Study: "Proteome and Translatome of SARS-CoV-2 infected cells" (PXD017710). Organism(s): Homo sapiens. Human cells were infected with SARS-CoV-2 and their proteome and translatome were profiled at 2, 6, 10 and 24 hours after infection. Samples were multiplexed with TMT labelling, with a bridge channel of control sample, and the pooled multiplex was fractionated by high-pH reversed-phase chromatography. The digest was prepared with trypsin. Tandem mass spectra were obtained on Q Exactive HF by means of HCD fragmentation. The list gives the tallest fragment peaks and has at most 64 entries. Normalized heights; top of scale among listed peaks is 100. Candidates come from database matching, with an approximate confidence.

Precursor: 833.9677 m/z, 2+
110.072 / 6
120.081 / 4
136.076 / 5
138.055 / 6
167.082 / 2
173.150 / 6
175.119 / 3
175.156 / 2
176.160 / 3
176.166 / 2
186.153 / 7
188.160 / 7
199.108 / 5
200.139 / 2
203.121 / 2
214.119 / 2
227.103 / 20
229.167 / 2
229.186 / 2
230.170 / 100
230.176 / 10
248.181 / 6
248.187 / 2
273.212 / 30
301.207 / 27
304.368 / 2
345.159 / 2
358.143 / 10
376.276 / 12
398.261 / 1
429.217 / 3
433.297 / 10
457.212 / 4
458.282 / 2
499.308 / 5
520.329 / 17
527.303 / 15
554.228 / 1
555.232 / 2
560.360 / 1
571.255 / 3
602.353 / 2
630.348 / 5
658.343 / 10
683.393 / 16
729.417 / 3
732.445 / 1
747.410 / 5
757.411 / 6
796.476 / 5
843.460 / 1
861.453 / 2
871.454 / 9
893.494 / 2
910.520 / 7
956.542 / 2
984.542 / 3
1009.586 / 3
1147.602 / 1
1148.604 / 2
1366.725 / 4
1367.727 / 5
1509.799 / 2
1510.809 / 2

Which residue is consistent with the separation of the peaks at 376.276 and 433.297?
The match is glycine (G): gap 57.021, residue mass 57.021.

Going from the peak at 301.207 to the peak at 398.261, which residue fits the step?
The distance between the peaks is 97.054, which fits the residue mass of proline (P), 97.053.

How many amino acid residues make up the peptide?
It has 11 residues.

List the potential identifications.
[TMT6plex]-APEMVNLYSGK[TMT6plex] [99%]

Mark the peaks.
376.276  y1
433.297  y2
520.329  y3
683.393  y4
796.476  y5
910.520  y6
1009.586  y7
1366.725  y10
301.207  b1
398.261  b2
527.303  b3
658.343  b4
757.411  b5
871.454  b6
984.542  b7
1147.602  b8
893.494  y6-NH3
273.212  a1
499.308  a3
630.348  a4
729.417  a5
843.460  a6
956.542  a7
199.108  internal PE-CO
214.119  internal VN
227.103  internal PE
345.159  internal MVN
358.143  internal PEM
457.212  internal PEMV
571.255  internal PEMVN
136.076  Imm-Y
230.170  whole tag
1148.604  b8 13C
1367.727  y10 13C

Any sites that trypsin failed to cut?
Count: 0.

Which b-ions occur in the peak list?
b1, b2, b3, b4, b5, b6, b7 and b8.